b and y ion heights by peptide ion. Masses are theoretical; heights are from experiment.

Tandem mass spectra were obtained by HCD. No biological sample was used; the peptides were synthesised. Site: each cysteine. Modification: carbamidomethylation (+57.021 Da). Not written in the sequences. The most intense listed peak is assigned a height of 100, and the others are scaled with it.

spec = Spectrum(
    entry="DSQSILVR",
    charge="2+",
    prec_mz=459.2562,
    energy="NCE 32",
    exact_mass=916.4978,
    mz_array=np.array([175.119, 203.066, 250.681, 274.187, 331.125, 358.227, 387.271, 418.157, 500.355, 531.241, 587.388, 715.446, 802.478]),
    intensity_array=np.array([26, 12, 1, 19, 3, 1, 47, 4, 31, 1, 100, 24, 1]),
    ion=["y1", "b2", "y4++", "y2", "b3", "y6++", "y3", "b4", "y4", "b5", "y5", "y6", "y7"]
)

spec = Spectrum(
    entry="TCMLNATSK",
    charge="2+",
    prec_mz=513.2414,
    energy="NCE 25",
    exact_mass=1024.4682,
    mz_array=np.array([147.113, 234.145, 262.086, 317.182, 335.193, 382.702, 393.126, 406.230, 462.717, 506.210, 520.273, 620.253, 633.357, 691.290, 764.397, 879.370, 924.428]),
    intensity_array=np.array([2, 4, 57, 1, 5, 1, 10, 4, 24, 2, 16, 1, 32, 1, 100, 1, 7]),
    ion=["y1", "y2", "b2", "y6++", "y3", "y7++", "b3", "y4", "y8++", "b4", "y5", "b5", "y6", "b6", "y7", "b8", "y8"]
)

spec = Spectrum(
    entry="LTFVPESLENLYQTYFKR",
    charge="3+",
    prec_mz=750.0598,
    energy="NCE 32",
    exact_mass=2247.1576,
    mz_array=np.array([175.119, 215.139, 303.214, 307.176, 362.207, 421.730, 450.282, 461.276, 503.261, 559.803, 613.346, 616.825, 681.346, 714.393, 737.888, 774.403, 781.404, 842.452, 845.925, 894.452, 943.986, 1005.515, 1017.520, 1068.044, 1118.599, 1232.642, 1361.685, 1474.769, 1561.801, 1690.844, 1787.896]),
    intensity_array=np.array([8, 13, 3, 1, 12, 1, 5, 4, 1, 1, 4, 1, 1, 8, 2, 1, 11, 9, 4, 100, 9, 14, 5, 1, 4, 6, 4, 1, 1, 1, 1]),
    ion=["y1", "b2", "y2", "y4++", "b3", "y6++", "y3", "b4", "y7++", "y8++", "y4", "y9++", "y10++", "y5", "y11++", "b7", "y12++", "y6", "y13++", "y14++", "y15++", "y7", "y16++", "y17++", "y8", "y9", "y10", "y11", "y12", "y13", "y14"]
)

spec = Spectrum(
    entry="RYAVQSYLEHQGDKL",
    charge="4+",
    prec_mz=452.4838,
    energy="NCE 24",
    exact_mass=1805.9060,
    mz_array=np.array([132.102, 245.642, 260.197, 309.672, 320.172, 349.185, 353.188, 375.224, 391.209, 413.706, 432.245, 470.248, 490.277, 551.780, 560.304, 595.296, 618.336, 659.325, 697.363, 705.368, 826.405]),
    intensity_array=np.array([71, 4, 7, 9, 7, 4, 4, 21, 100, 12, 12, 35, 72, 24, 6, 92, 12, 12, 6, 5, 7]),
    ion=["y1", "b4++", "y2", "b5++", "b2", "y6++", "b6++", "y3", "b3", "y7++", "y4", "y8++", "b4", "y9++", "y5", "y10++", "b5", "y11++", "y6", "b6", "y7"]
)

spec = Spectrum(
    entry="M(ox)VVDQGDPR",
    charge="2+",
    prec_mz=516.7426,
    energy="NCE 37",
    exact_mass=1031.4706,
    mz_array=np.array([175.119, 247.111, 272.172, 286.643, 346.180, 387.199, 393.691, 444.220, 461.206, 572.279, 589.265, 646.286, 687.306, 761.313, 786.374, 885.442]),
    intensity_array=np.array([8, 10, 100, 1, 9, 1, 1, 1, 1, 5, 1, 1, 6, 1, 7, 1]),
    ion=["y1", "b2", "y2", "y5++", "b3", "y3", "y7++", "y4", "b4", "y5", "b5", "b6", "y6", "b7", "y7", "y8"]
)

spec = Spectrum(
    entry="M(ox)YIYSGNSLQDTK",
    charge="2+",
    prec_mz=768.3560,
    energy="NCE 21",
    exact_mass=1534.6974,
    mz_array=np.array([147.113, 248.160, 311.106, 363.187, 424.190, 491.246, 556.765, 587.253, 604.330, 613.307, 674.285, 691.362, 694.838, 731.307, 805.405, 845.350, 862.427, 932.382, 949.458, 1045.466, 1112.522, 1173.525, 1225.606, 1288.551, 1388.669]),
    intensity_array=np.array([4, 9, 64, 11, 100, 9, 2, 16, 3, 3, 6, 5, 1, 2, 5, 2, 22, 2, 40, 2, 84, 3, 26, 3, 2]),
    ion=["y1", "y2", "b2", "y3", "b3", "y4", "y10++", "b4", "y5", "y11++", "b5", "y6", "y12++", "b6", "y7", "b7", "y8", "b8", "y9", "b9", "y10", "b10", "y11", "b11", "y12"]
)

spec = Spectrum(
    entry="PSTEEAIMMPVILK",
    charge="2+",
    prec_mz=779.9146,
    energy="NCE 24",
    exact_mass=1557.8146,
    mz_array=np.array([147.113, 185.092, 260.197, 286.140, 373.281, 415.182, 472.349, 544.225, 569.402, 615.262, 637.348, 687.872, 700.443, 728.346, 731.388, 831.483, 859.387, 944.567, 990.427, 1015.604, 1144.647, 1186.548, 1273.689, 1299.632, 1374.737, 1412.716, 1461.769]),
    intensity_array=np.array([11, 16, 23, 7, 13, 28, 1, 36, 44, 51, 1, 2, 43, 41, 1, 100, 29, 61, 23, 52, 31, 9, 16, 9, 18, 4, 10]),
    ion=["y1", "b2", "y2", "b3", "y3", "b4", "y4", "b5", "y5", "b6", "y11++", "y12++", "y6", "b7", "y13++", "y7", "b8", "y8", "b9", "y9", "y10", "b11", "y11", "b12", "y12", "b13", "y13"]
)

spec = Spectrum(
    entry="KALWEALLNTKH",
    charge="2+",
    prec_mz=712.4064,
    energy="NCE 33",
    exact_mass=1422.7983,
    mz_array=np.array([156.077, 200.139, 284.172, 313.223, 385.219, 556.298, 612.346, 628.345, 699.382, 725.430, 796.468, 812.466, 925.510, 1039.594, 1111.589, 1140.641, 1224.674]),
    intensity_array=np.array([100, 4, 3, 6, 3, 1, 3, 3, 4, 3, 5, 5, 10, 1, 5, 1, 2]),
    ion=["y1", "b2", "y2", "b3", "y3", "y9++", "y5", "b5", "b6", "y6", "y7", "b7", "y8", "b9", "y9", "b10", "y10"]
)

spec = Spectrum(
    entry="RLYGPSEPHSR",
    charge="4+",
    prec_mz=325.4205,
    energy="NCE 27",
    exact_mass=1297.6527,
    mz_array=np.array([175.119, 200.109, 248.635, 262.151, 270.192, 270.468, 356.672, 399.210, 405.199, 433.256, 433.709, 490.277, 496.263, 625.305, 712.337]),
    intensity_array=np.array([16, 9, 53, 16, 88, 27, 13, 11, 22, 35, 8, 31, 100, 17, 45]),
    ion=["y1", "y3++", "y4++", "y2", "b2", "y7+++", "y6++", "y3", "y7++", "b3", "y8++", "b4", "y4", "y5", "y6"]
)

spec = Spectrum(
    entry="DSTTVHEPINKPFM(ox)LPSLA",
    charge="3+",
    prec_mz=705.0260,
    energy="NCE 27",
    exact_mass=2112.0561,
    mz_array=np.array([203.066, 203.139, 387.224, 504.230, 547.759, 611.807, 641.289, 647.343, 770.332, 807.385, 854.958, 863.927, 891.464, 912.453, 955.969, 980.468, 1012.512, 1094.511]),
    intensity_array=np.array([9, 49, 37, 3, 3, 4, 10, 4, 32, 28, 7, 89, 11, 8, 100, 20, 23, 12]),
    ion=["b2", "y2", "y4", "b5", "b10++", "b11++", "b6", "y6", "b7", "b14++", "y15++", "b15++", "y8", "b16++", "b17++", "b9", "b18++", "b10"]
)